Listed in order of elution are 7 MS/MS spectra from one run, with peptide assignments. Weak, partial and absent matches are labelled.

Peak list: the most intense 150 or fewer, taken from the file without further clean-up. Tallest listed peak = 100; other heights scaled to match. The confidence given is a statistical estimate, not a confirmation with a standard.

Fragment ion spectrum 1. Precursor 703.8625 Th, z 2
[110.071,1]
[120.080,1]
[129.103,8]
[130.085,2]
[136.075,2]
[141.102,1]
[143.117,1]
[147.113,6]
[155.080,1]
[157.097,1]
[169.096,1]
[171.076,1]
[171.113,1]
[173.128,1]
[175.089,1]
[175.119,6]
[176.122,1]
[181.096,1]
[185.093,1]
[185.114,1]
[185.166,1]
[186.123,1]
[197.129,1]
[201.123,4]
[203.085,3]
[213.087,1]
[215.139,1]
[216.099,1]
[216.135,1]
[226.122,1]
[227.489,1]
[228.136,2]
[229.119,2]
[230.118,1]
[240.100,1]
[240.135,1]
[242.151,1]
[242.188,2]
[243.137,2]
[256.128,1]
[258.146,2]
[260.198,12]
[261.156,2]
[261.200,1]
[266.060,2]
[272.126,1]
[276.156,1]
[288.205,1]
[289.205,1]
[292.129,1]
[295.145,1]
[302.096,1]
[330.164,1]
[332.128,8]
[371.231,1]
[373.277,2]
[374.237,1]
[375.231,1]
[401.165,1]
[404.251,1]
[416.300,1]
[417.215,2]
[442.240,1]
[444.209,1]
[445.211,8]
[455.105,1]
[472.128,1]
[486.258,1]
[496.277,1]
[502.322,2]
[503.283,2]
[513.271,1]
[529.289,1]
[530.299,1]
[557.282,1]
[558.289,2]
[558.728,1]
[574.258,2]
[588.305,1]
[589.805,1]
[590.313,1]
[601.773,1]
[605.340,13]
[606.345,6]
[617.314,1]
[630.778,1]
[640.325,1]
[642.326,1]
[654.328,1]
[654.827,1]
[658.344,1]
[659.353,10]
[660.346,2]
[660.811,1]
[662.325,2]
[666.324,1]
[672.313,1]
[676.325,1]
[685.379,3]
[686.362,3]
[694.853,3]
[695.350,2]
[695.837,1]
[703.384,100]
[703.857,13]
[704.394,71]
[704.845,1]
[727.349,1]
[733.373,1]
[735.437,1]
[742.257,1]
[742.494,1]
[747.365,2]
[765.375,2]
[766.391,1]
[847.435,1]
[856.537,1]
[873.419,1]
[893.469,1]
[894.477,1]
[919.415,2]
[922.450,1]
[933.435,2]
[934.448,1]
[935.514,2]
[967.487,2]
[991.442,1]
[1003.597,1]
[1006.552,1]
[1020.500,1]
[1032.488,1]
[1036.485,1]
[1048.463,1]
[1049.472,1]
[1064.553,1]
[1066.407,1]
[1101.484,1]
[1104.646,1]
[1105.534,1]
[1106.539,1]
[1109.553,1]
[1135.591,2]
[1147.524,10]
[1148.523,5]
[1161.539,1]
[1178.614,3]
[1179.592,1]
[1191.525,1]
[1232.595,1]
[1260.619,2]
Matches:
1) VEGDLKGPDVDIK, carrying a sodium ion in place of a proton (+21.982 Da) at an undetermined site, very likely, 90%
Protein: AHNAK nucleoprotein (AHNAK, A0A3Q1NE82)
Peaks accounted for: 147.113 [y1]; 260.198 [y2]; 375.231 [y3]; 765.375 [y7]; 893.469 [y8]; 1006.552 [y9]; 1178.614 [y11]; 589.805 [y11²⁺]; 654.328 [y12²⁺]; 229.119 [b2]; 401.165 [b4]; 933.435 [b9]; 1032.488 [b10]; 1147.524 [b11]; 574.258 [b11²⁺]; 1260.619 [b12]; 129.103 [y1-H2O]; 130.085 [y1-NH3]; 242.188 [y2-H2O]; 747.365 [y7-H2O]; 201.123 [a2]; 258.146 [a3]; 694.853 [parent-H2O²⁺]; 261.200 [y2 iso1]; 654.827 [y12²⁺ iso1]; 695.350 [parent-H2O²⁺ iso1]; 894.477 [y8 iso1]; 1148.523 [b11 iso1]

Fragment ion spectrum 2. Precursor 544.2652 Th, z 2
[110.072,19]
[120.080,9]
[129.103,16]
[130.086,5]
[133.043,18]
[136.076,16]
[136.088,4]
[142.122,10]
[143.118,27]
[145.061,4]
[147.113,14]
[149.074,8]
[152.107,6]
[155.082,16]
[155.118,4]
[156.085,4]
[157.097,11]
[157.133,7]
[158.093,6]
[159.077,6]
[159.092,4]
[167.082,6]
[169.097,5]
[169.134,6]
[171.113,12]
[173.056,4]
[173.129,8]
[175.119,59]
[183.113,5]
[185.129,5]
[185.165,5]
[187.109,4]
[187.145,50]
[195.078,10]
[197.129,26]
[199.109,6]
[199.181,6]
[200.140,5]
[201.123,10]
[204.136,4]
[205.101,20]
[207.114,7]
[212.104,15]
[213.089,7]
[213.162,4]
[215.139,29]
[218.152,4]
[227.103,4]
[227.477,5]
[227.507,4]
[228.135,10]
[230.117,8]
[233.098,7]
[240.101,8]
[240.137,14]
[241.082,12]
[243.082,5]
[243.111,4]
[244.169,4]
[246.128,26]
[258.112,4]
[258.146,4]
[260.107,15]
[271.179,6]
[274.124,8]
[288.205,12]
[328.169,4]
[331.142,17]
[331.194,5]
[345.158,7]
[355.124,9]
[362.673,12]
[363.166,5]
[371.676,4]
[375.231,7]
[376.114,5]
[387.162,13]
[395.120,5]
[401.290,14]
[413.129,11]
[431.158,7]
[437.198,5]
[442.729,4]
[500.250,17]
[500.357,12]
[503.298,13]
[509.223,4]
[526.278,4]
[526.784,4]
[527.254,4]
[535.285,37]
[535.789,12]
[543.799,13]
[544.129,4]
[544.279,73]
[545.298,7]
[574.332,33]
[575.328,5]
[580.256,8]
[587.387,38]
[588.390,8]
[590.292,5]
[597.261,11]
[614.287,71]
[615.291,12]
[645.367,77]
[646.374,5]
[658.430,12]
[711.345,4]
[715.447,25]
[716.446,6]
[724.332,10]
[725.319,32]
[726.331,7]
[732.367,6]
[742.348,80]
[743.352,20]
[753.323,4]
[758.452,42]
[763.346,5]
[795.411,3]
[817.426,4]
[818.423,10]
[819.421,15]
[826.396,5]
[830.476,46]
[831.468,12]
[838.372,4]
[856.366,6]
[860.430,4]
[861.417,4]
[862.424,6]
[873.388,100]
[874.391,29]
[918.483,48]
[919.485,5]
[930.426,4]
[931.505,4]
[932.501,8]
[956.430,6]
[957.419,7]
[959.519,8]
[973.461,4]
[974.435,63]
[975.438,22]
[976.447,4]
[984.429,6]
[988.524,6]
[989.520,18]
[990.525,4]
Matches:
1) LTMQNLN[Ammonia-loss]DR, long shot, 35%
2) ITMQNLN[Ammonia-loss]DR, long shot, 35%
Peaks accounted for, taking the likeliest candidate: 175.119 [y1]; 387.162 [y3]; 500.250 [y4]; 614.287 [y5]; 742.348 [y6]; 371.676 [y6²⁺]; 873.388 [y7]; 437.198 [y7²⁺]; 974.435 [y8]; 215.139 [b2]; 158.093 [y1-NH3]; 597.261 [y5-NH3]; 724.332 [y6-H2O]; 725.319 [y6-NH3]; 362.673 [y6-H2O²⁺]; 363.166 [y6-NH3²⁺]; 856.366 [y7-NH3]; 956.430 [y8-H2O]; 957.419 [y8-NH3]; 197.129 [b2-H2O]; 328.169 [b3-H2O]; 187.145 [a2]; 615.291 [y5 iso1]; 743.352 [y6 iso1]; 874.391 [y7 iso1]; 975.438 [y8 iso1]; 976.447 [y8 iso2]

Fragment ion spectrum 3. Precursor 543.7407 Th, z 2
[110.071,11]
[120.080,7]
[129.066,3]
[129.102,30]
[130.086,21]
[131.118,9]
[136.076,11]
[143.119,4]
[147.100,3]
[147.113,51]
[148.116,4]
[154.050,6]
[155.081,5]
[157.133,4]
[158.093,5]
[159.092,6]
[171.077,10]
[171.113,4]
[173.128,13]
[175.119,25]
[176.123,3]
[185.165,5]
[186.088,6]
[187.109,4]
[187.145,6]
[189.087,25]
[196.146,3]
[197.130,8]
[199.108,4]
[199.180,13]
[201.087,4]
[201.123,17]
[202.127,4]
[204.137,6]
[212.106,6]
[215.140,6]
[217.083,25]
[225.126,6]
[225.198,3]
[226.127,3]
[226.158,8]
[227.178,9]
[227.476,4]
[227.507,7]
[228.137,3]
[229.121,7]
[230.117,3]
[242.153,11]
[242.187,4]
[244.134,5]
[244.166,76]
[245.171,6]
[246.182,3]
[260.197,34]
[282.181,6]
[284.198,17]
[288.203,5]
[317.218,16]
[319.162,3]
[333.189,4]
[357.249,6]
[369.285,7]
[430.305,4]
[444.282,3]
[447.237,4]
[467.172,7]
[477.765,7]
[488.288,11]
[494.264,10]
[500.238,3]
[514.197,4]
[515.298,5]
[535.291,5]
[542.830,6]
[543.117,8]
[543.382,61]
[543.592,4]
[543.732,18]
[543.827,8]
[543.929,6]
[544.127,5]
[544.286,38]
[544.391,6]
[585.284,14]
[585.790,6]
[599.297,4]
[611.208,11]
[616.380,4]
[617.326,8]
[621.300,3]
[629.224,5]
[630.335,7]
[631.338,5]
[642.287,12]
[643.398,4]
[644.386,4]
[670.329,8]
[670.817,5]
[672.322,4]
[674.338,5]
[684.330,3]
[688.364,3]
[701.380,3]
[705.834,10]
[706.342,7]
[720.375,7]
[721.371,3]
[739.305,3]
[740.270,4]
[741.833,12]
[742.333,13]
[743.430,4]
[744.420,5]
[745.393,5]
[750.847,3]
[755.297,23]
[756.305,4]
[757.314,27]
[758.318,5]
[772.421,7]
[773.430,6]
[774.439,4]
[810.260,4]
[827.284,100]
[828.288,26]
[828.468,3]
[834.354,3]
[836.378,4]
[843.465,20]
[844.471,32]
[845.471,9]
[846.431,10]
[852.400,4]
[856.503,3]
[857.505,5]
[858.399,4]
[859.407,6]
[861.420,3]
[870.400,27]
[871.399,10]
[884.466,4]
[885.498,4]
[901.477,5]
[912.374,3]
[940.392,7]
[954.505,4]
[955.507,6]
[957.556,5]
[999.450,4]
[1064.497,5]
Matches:
1) SEIDMNDIK, carrying a sodium ion in place of a proton (+21.982 Da) at an undetermined site, very likely, 90%
Peaks accounted for: 147.113 [y1]; 260.197 [y2]; 757.314 [y6]; 870.400 [y7]; 999.450 [y8]; 217.083 [b2]; 467.172 [b4]; 827.284 [b7]; 129.102 [y1-H2O]; 130.086 [y1-NH3]; 242.187 [y2-H2O]; 739.305 [y6-H2O]; 852.400 [y7-H2O]; 810.260 [b7-NH3]; 189.087 [a2]; 148.116 [y1 iso1]; 758.318 [y6 iso1]; 828.288 [b7 iso1]; 871.399 [y7 iso1]

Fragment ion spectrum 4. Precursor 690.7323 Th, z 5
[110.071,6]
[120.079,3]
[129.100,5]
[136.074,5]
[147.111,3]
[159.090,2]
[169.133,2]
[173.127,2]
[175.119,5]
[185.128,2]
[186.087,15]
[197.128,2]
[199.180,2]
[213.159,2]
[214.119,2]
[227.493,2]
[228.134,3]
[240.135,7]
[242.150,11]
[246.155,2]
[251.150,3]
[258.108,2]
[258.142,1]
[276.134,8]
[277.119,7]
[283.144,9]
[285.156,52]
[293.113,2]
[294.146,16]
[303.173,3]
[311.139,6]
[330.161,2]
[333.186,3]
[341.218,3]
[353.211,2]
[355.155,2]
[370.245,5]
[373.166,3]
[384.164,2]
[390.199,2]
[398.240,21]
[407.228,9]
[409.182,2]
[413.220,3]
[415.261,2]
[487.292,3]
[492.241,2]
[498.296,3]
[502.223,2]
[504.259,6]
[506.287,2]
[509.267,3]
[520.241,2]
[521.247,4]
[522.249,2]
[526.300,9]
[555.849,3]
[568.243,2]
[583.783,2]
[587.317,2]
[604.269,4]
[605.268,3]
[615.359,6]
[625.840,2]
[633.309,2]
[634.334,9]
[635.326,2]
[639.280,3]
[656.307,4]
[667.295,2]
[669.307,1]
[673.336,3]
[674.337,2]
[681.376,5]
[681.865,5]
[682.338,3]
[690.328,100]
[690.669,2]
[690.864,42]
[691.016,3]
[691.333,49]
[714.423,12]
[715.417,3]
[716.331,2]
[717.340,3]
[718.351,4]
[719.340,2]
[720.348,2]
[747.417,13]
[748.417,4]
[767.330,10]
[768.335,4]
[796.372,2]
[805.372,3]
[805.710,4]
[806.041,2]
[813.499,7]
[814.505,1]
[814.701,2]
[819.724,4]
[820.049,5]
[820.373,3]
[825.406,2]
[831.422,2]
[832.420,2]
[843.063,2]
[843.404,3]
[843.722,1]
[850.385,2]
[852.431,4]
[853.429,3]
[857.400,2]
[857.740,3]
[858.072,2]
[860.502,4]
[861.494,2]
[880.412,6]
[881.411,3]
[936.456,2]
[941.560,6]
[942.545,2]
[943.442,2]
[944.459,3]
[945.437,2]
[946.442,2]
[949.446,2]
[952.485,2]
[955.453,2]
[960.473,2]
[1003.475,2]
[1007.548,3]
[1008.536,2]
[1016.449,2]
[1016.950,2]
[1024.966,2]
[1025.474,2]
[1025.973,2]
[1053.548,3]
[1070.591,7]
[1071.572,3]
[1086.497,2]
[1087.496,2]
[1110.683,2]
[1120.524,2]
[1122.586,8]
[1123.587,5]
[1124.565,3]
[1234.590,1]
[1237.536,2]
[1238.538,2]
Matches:
1) LHSEGDQLLAAEHPGRN[Deamidated]SIEAHMEAVHADWK, likely, 70%
2) LHSEGDQLLAAEHPGRNSIEAHMEAVHADWK at M+1, long shot, 5%
Peaks accounted for, taking the likeliest candidate: 147.111 [y1]; 333.186 [y2]; 656.307 [y5]; 955.453 [y8]; 1086.497 [y9]; 1024.966 [y18²⁺]; 819.724 [y22³⁺]; 857.400 [y23³⁺]; 251.150 [b2]; 639.280 [b6]; 767.330 [b7]; 384.164 [b7²⁺]; 880.412 [b8]; 719.340 [b20³⁺]; 129.100 [y1-H2O]; 502.223 [y4-NH3]; 1016.449 [y18-NH3²⁺]; 311.139 [b6-H2O²⁺]; 110.071 [immonium H]; 159.090 [immonium W]; 768.335 [b7 iso1]; 857.740 [y23³⁺ iso1]; 858.072 [y23³⁺ iso2]; 881.411 [b8 iso1]; 1016.950 [y18-NH3²⁺ iso1]; 1025.474 [y18²⁺ iso1]; 1025.973 [y18²⁺ iso2]; 1087.496 [y9 iso1]

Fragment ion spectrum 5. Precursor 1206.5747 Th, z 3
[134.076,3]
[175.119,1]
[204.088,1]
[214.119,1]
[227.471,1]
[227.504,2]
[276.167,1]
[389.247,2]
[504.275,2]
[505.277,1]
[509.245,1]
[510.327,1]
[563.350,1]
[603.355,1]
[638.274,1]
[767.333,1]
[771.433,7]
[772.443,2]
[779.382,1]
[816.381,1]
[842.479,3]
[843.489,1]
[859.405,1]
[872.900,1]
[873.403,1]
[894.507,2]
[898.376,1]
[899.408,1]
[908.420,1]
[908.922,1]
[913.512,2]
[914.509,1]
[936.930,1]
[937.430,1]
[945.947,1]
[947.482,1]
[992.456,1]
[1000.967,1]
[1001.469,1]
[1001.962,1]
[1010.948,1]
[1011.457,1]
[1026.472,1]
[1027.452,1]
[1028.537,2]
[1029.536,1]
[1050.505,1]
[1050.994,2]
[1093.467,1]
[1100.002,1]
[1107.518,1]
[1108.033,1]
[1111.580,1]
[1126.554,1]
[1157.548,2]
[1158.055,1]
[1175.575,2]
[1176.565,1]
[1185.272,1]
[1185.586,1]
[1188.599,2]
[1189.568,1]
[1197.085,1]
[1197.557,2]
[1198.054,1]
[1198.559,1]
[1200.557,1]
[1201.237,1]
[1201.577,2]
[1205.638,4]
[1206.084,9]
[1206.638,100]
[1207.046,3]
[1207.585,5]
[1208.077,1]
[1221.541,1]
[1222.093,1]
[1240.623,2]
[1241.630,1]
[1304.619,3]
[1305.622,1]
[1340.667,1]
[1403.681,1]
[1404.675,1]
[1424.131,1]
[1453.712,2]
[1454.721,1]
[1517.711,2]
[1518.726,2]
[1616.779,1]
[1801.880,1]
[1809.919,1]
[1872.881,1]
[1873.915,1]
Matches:
1) KNHEEEMKEFSNQLAGQVNVEM[Oxidation]DAAPAVDLTR at M+1, near certain, 98%
Formula: C151H242N44O55S2
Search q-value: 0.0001
Protein: KRT15 protein (KRT15, Q17QL7)
Order not shown by the fragments: K1-E4, E9-L14, P26-A27
Peaks accounted for: 175.119 [y1]; 276.167 [y2]; 389.247 [y3]; 504.275 [y4]; 603.355 [y5]; 771.433 [y7]; 842.479 [y8]; 913.512 [y9]; 1028.537 [y10]; 1175.575 [y11]; 1304.619 [y12]; 1403.681 [y13]; 1517.711 [y14]; 1616.779 [y15]; 1801.880 [y17]; 509.245 [b4]; 767.333 [b6]; 898.376 [b7]; 1026.472 [b8]; 872.900 [b14²⁺]; 908.420 [b15²⁺]; 1872.881 [b16]; 936.930 [b16²⁺]; 1000.967 [b17²⁺]; 1050.505 [b18²⁺]; 1107.518 [b19²⁺]; 1111.580 [y11-CH4SO]; 1157.548 [y11-H2O]; 1240.623 [y12-CH4SO]; 899.408 [b15-H2O²⁺]; 992.456 [b17-NH3²⁺]; 1200.557 [parent-NH3³⁺]; 214.119 [int VN]; 505.277 [y4 iso1]; 772.443 [y7 iso1]; 843.489 [y8 iso1]; 873.403 [b14²⁺ iso1]; 908.922 [b15²⁺ iso1]; 914.509 [y9 iso1]; 937.430 [b16²⁺ iso1]; 1001.469 [b17²⁺ iso1]; 1001.962 [b17²⁺ iso2]; 1029.536 [y10 iso1]; 1241.630 [y12-CH4SO iso1]; 1305.622 [y12 iso1]; 1404.675 [y13 iso1]; 1518.726 [y14 iso1]

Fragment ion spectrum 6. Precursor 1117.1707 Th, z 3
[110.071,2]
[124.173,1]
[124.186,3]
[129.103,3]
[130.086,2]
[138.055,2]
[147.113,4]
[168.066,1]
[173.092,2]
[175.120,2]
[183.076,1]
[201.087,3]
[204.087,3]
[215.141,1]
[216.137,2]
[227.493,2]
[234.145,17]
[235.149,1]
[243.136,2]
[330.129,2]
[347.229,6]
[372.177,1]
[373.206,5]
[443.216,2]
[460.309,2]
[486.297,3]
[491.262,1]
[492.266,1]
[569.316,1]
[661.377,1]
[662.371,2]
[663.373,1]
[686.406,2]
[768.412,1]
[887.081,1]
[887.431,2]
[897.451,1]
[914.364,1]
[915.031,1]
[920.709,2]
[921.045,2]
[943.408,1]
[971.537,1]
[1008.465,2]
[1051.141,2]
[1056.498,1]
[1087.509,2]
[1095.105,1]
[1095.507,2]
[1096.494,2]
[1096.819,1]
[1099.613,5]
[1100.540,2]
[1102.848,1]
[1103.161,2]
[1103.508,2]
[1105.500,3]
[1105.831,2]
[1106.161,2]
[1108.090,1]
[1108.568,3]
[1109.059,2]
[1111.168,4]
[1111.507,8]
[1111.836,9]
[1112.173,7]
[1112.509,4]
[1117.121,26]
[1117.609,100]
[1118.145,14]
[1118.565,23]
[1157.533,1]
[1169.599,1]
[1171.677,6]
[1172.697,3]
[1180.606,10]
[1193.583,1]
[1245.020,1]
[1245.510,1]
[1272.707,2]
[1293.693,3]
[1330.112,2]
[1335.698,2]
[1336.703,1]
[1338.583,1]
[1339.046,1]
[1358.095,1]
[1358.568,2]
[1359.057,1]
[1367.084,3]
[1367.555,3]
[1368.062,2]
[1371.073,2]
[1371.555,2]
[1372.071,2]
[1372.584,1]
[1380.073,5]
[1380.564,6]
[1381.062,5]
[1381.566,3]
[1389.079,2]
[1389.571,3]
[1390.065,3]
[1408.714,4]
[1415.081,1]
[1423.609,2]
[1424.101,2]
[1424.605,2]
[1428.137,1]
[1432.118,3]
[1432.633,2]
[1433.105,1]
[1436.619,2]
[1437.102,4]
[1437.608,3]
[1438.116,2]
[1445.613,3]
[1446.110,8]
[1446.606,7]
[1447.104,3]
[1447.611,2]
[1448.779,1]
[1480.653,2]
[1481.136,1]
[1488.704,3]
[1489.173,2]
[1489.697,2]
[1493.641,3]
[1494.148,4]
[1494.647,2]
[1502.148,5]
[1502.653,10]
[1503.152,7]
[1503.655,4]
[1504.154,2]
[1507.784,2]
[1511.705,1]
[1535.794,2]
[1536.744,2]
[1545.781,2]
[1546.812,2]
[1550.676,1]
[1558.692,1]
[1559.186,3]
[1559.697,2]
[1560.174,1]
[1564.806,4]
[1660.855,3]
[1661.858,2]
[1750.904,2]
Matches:
1) EAESC[Carbamidomethyl]DC[Carbamidomethyl]LQGFQLTHSLGGGTGSGMGTLLISK with a potassium ion in place of a proton (+37.956 Da) (unlocalised), toss-up, 40%
Peaks accounted for: 147.113 [y1]; 234.145 [y2]; 347.229 [y3]; 460.309 [y4]; 1335.698 [y15]; 1448.779 [y16]; 1535.794 [y17]; 768.412 [y17²⁺]; 201.087 [b2]; 330.129 [b3]; 1389.079 [b27²⁺]; 1445.613 [b28²⁺]; 1502.148 [b29²⁺]; 1558.692 [b30²⁺]; 129.103 [y1-H2O]; 130.086 [y1-NH3]; 216.137 [y2-H2O]; 183.076 [b2-H2O]; 1380.073 [b27-H2O²⁺]; 1436.619 [b28-H2O²⁺]; 1437.102 [b28-NH3²⁺]; 1493.641 [b29-NH3²⁺]; 173.092 [a2]; 1111.168 [parent-H2O³⁺]; 110.071 [immonium H]; 235.149 [y2 iso1]; 1111.507 [parent-H2O³⁺ iso1]; 1111.836 [parent-H2O³⁺ iso2]; 1112.173 [parent-H2O³⁺ iso3]; 1336.703 [y15 iso1]; 1380.564 [b27-H2O²⁺ iso1]; 1381.062 [b27-H2O²⁺ iso2]; 1381.566 [b27-H2O²⁺ iso3]; 1389.571 [b27²⁺ iso1]; 1390.065 [b27²⁺ iso2]; 1437.608 [b28-NH3²⁺ iso1]; 1438.116 [b28-NH3²⁺ iso2]; 1446.110 [b28²⁺ iso1]; 1446.606 [b28²⁺ iso2]; 1447.104 [b28²⁺ iso3]; 1494.148 [b29-NH3²⁺ iso1]; 1494.647 [b29-NH3²⁺ iso2]; 1502.653 [b29²⁺ iso1]; 1503.152 [b29²⁺ iso2]; 1503.655 [b29²⁺ iso3]; 1559.186 [b30²⁺ iso1]; 1559.697 [b30²⁺ iso2]

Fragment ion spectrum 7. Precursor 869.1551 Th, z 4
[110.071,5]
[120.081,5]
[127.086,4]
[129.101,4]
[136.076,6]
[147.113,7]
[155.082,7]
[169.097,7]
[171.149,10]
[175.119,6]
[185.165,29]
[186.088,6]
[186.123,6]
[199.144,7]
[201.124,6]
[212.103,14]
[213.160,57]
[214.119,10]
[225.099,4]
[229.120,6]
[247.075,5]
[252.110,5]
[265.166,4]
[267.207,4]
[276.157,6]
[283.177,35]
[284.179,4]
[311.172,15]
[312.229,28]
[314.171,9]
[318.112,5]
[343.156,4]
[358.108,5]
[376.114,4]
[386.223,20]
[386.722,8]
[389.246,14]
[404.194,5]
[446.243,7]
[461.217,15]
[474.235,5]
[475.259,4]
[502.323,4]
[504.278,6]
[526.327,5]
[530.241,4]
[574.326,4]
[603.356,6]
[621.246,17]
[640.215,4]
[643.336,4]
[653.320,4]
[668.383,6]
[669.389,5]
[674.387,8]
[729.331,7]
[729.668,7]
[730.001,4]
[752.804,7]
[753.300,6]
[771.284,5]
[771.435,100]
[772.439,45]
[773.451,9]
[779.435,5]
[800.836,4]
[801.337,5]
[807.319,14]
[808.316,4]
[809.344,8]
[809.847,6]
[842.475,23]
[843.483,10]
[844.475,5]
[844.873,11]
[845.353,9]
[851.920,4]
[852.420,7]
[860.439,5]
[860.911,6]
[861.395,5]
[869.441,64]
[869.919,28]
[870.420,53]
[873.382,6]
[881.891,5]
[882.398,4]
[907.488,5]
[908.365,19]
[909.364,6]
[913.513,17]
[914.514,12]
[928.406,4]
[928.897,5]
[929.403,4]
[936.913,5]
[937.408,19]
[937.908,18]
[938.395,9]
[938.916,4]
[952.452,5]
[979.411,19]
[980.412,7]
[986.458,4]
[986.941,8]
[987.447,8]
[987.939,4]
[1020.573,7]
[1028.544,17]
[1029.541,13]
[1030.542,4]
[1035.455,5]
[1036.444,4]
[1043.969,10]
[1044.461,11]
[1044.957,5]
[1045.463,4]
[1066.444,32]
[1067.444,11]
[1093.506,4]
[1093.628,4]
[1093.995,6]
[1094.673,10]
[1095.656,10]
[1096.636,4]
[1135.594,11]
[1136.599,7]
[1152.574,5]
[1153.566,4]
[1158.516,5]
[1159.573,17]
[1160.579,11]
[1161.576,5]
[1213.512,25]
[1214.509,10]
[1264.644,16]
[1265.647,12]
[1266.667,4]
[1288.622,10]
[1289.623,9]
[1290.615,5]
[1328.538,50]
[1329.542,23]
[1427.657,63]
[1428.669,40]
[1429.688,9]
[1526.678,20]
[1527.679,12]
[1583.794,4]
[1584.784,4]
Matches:
1) NHEEEMKEFSN[Deamidated]QLAGQVNVEMDAAPAVDLTR, likely, 65%
2) N[Deamidated]HEEEMKEFSNQLAGQVNVEMDAAPAVDLTR, long shot, 10%
3) NHEEEMKEFSNQ[Deamidated]LAGQVNVEMDAAPAVDLTR, long shot, 10%
Protein: KRT15 protein (KRT15, Q17QL7)
Peaks accounted for, taking the likeliest candidate: 175.119 [y1]; 389.246 [y3]; 504.278 [y4]; 603.356 [y5]; 674.387 [y6]; 771.435 [y7]; 386.223 [y7²⁺]; 842.475 [y8]; 913.513 [y9]; 1028.544 [y10]; 1159.573 [y11]; 1288.622 [y12]; 252.110 [b2]; 752.804 [b12²⁺]; 809.344 [b13²⁺]; 844.873 [b14²⁺]; 873.382 [b15²⁺]; 937.408 [b16²⁺]; 986.941 [b17²⁺]; 1043.969 [b18²⁺]; 1093.506 [b19²⁺]; 729.331 [b19³⁺]; 186.123 [y3-H2O²⁺]; 1583.794 [y15-NH3]; 800.836 [b13-NH3²⁺]; 928.406 [b16-H2O²⁺]; 928.897 [b16-NH3²⁺]; 1035.455 [b18-NH3²⁺]; 311.172 [int AAPA]; 318.112 [int MDA]; 110.071 [immonium H]; 120.081 [immonium F]; 386.722 [y7²⁺ iso1]; 729.668 [b19³⁺ iso1]; 730.001 [b19³⁺ iso2]; 753.300 [b12²⁺ iso1]; 772.439 [y7 iso1]; 801.337 [b13-NH3²⁺ iso1]; 809.847 [b13²⁺ iso1]; 843.483 [y8 iso1]; 914.514 [y9 iso1]; 929.403 [b16-NH3²⁺ iso1]; 937.908 [b16²⁺ iso1]; 987.447 [b17²⁺ iso1]; 1029.541 [y10 iso1]; 1030.542 [y10 iso2]; 1160.579 [y11 iso1]; 1161.576 [y11 iso2]; 1289.623 [y12 iso1]; 1290.615 [y12 iso2]; 1584.784 [y15-NH3 iso1]

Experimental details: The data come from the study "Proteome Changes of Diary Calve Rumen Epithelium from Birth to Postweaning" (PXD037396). Origin (species): Bos taurus. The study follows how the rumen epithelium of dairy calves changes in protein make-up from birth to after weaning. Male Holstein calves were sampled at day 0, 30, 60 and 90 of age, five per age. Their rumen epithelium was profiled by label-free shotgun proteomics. Conditions of this sample: strain: Holstein; material: rumen epithelium. Proteolysis was carried out with trypsin. Instrument: Q Exactive HF (fragmentation by HCD).